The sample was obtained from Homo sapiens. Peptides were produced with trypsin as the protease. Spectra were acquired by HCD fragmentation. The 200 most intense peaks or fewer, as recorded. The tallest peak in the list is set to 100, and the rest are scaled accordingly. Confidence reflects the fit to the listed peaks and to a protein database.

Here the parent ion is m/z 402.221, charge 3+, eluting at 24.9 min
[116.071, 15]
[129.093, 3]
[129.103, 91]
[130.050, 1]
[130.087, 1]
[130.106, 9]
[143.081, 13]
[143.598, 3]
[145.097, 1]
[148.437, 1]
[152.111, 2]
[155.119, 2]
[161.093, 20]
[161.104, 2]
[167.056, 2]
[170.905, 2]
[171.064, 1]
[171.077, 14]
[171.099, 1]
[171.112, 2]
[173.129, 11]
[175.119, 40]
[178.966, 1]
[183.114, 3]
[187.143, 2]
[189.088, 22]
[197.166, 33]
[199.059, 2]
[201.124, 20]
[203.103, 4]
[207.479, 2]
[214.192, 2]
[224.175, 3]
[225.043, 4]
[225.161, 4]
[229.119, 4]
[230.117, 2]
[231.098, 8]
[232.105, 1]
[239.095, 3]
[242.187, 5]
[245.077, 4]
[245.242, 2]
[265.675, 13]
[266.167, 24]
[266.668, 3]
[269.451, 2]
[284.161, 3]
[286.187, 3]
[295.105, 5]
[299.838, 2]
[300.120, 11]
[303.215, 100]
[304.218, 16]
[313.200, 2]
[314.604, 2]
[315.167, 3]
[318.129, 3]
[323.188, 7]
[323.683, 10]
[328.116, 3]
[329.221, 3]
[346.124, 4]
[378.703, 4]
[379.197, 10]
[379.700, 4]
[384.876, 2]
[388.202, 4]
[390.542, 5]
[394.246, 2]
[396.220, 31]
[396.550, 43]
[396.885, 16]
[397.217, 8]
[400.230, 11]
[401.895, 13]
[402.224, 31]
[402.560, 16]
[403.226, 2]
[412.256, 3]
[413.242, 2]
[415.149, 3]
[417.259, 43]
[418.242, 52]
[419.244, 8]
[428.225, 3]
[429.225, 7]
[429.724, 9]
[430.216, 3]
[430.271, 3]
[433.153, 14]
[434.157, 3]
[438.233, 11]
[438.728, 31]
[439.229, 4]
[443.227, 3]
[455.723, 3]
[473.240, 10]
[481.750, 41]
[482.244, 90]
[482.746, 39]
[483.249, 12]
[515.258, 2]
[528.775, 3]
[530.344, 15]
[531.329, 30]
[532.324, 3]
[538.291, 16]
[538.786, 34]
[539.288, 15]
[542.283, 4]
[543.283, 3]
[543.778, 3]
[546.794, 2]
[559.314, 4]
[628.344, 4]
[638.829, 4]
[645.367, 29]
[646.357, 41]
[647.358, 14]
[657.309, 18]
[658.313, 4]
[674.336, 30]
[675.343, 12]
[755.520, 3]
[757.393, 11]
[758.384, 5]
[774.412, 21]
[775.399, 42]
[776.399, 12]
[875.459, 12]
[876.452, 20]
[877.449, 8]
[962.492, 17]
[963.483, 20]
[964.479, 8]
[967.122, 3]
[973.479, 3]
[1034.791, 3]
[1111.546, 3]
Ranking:
1. KISTEDIN[+0.9840]KR, 0.90
PTMs: deamidation on N8 | Molecular formula: C50H89N15O19 | Monoisotopic mass: 1203.6459 Da | Share of listed intensity explained: 68% | Cleavages seen: 9 of 9 | Precursor neutral mass: 1203.641 Da
Ion assignments:
y2-NH3^2 143.598
y2^2 152.111
internal-ST-CO 161.093
internal-ST-H2O 171.077
internal-IS-CO 173.129
y1 175.119
internal-IS-H2O 183.114
internal-ST 189.088
internal-IS 201.124
internal-TE-CO 203.103
a2 214.192
b2-H2O 224.175
b2-NH3 225.161
internal-DI 229.119
internal-TE 231.098
b2 242.187
internal-ED 245.077
y4^2 266.167
y4^2 M+1 266.668
y2-NH3 286.187
internal-STE-H2O 300.120
y2 303.215
y2 M+1 304.218
y5-NH3^2 315.167
internal-STE 318.129
y5^2 323.683
internal-TED-H2O 328.116
b3 329.221
internal-TED 346.124
y6-H2O^2 379.197
y6-H2O^2 M+1 379.700
y6^2 388.202
parent-H2O^3 396.220
parent-NH3^3 396.550
parent-NH3^3 M+1 396.885
parent-NH3^3 M+2 397.217
y3-H2O 400.230
parent^3 402.224
parent^3 M+1 402.560
b4-H2O 412.256
b4-NH3 413.242
y3 418.242
y3 M+1 419.244
y7-H2O^2 429.724
y7-NH3^2 430.216
b4 430.271
y7^2 438.728
y7^2 M+1 439.229
y8-H2O^2 473.240
y8^2 482.244
y8^2 M+1 482.746
y8^2 M+2 483.249
y4 531.329
y9^2 538.786
y9^2 M+1 539.288
b5-NH3 542.283
b5 559.314
y5-H2O 628.344
y5 646.357
y5 M+1 647.358
b6-NH3 657.309
b6-NH3 M+1 658.313
b6 674.336
b6 M+1 675.343
y6-H2O 757.393
y6-NH3 758.384
y6 775.399
y6 M+1 776.399
y7 876.452
y7 M+1 877.449
y8 963.483
y8 M+1 964.479